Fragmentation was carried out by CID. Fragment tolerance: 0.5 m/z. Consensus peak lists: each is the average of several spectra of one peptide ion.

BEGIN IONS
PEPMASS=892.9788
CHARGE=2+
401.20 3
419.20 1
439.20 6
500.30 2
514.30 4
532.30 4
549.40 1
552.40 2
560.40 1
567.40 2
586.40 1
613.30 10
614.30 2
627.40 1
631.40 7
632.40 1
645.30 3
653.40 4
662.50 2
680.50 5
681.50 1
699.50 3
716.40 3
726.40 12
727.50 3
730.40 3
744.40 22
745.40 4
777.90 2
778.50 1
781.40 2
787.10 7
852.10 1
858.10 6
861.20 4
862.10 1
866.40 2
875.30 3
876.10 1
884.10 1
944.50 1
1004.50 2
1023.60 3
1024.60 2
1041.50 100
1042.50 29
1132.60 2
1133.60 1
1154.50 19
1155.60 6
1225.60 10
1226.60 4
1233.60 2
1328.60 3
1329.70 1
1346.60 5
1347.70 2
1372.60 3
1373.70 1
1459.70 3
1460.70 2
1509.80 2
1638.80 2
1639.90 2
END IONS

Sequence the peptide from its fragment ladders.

A neutral mass of 1783.943 Da follows from the precursor at m/z 892.9788 with charge 2+.

With water plus a proton (19.018) as the starting point, the y ladder from the C-terminus reads:
y? 439.20: +420.18 = residues not identified by this step
y? 653.40: +214.20 = a gap that fits D + V, or L/I + T (order open)
y? 781.40: +128.00 = K/Q
y? 1041.50: +260.10 = a gap that fits E + M, or F + L/I, or L/I + M(+15.99), or P + Y (order open)
y? 1154.50: +113.00 = L/I
y? 1225.60: +71.10 = A
y? 1372.60: +147.00 = possibly F, or M(+15.99)
y? 1459.70: +87.10 = S
The whole peptide (MH+) lies 325.25 above the last y ion, matching residues not identified by this step

Starting from a proton (1.007), the b series reads from the N-terminus:
b? 631.40: +630.39 = residues not identified by this step
b? 744.40: +113.00 = L/I
b? 1004.50: +260.10 = a gap that fits E + M, or F + L/I, or L/I + M(+15.99), or P + Y (order open)
b? 1132.60: +128.10 = K/Q
b? 1233.60: +101.00 = T
b? 1346.60: +113.00 = L/I
b? 1509.80: +163.20 = Y
b? 1638.80: +129.00 = E
From: last b ion; to: whole peptide (MH+ - H2O); difference: 128.14 = K/Q

These steps get as far as <325.25>S<147.00>AL<260.10>(K/Q)TLYE(K/Q), leaving the gaps open. L stands for leucine or isoleucine, which have the same mass.

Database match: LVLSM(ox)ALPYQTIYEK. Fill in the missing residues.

325.25: LVL, 325.237 by calculation
147.00: M(ox), 147.035 by calculation
260.10: PY, 260.116 by calculation
Calculated mass 1783.943 Da; observed 1783.943 Da.

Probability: 0.99
Assignments:
y8 1041.50
y8 13C 1042.50
b7 744.40
y9 1154.50
b7-H2O 726.40
y10 1225.60
b6-H2O 613.30
b6 631.40
y13^2+ 787.10
y9 13C 1155.60
y3 439.20
b12 1346.60
b7 13C 745.40
y5 653.40
y10 13C 1226.60
a5 532.30
y12 1459.70
y12^2+ 730.40
y11 1372.60
a7 716.40
b12-H2O 1328.60
b7-H2O 13C 727.50
y8-H2O 1023.60
b12 13C 1347.70
b14 1638.80
y6 781.40
b10 1132.60
b11 1233.60
b13 1509.80
y12 13C 1460.70
b6-H2O 13C 614.30
b14 13C 1639.90
y8-H2O 13C 1024.60
b9 1004.50
y11 13C 1373.70
b6 13C 632.40
b10 13C 1133.60